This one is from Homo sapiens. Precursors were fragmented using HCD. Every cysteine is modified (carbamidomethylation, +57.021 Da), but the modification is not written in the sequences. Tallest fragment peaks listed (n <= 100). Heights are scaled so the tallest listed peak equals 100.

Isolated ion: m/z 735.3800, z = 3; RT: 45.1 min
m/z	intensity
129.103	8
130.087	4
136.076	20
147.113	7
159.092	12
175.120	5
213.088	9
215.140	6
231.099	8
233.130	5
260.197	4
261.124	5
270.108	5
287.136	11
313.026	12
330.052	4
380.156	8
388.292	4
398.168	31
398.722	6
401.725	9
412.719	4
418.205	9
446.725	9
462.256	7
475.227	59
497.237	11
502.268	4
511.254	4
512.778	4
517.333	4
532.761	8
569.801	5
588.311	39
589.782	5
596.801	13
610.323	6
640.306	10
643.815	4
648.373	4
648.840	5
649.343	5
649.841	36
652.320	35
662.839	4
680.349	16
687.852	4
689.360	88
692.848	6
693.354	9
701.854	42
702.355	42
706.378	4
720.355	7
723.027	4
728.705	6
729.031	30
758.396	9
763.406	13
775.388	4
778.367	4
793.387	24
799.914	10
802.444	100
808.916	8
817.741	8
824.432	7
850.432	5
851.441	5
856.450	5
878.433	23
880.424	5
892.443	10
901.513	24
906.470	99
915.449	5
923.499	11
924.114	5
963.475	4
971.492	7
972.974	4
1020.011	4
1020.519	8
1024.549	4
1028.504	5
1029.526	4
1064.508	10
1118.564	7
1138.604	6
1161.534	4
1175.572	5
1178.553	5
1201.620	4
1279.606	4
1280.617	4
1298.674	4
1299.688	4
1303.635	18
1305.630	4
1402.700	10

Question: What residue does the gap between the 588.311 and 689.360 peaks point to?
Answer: Gap 101.049: threonine (T), residue mass 101.048.

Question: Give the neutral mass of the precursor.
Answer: The m/z less the proton mass (1.00728), all multiplied by 3, is 2203.118 Da.

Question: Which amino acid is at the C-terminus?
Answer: R = arginine.

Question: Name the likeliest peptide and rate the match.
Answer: [+43.0058]-LEKSYELPDGQVITIGNER - 99%

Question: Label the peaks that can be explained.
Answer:
ion	m/z
a1	129.103
immonium Y	136.076
y1	175.120
internal-PD	213.088
internal-IT	215.140
internal-PDG	270.108
y2-NH3	287.136
internal-PDGQ	398.168
y7++	401.725
y3	418.205
y4	475.227
internal-PDGQV	497.237
b8++	502.268
y5	588.311
internal-PDGQVI	610.323
y12++	649.841
b11++	652.320
y6	689.360
b12-H2O++	692.848
b12-H2O++ iso1	693.354
b12++	701.854
b12++ iso1	702.355
y13++	706.378
b13++	758.396
b14-H2O++	799.914
y7	802.444
b14++	808.916
b15-H2O++	856.450
y8	901.513
b7	906.470
b10	1175.572
y11	1201.620
y12	1298.674
y12 iso1	1299.688
b11	1303.635
b12	1402.700

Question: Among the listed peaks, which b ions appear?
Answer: b7, b8, b10, b11, b12, b13 and b14.

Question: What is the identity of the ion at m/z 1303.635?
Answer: The peak at m/z 1303.635 belongs to b11, i.e. the first 11 residues (LEKSYELPDGQ), charge 1+.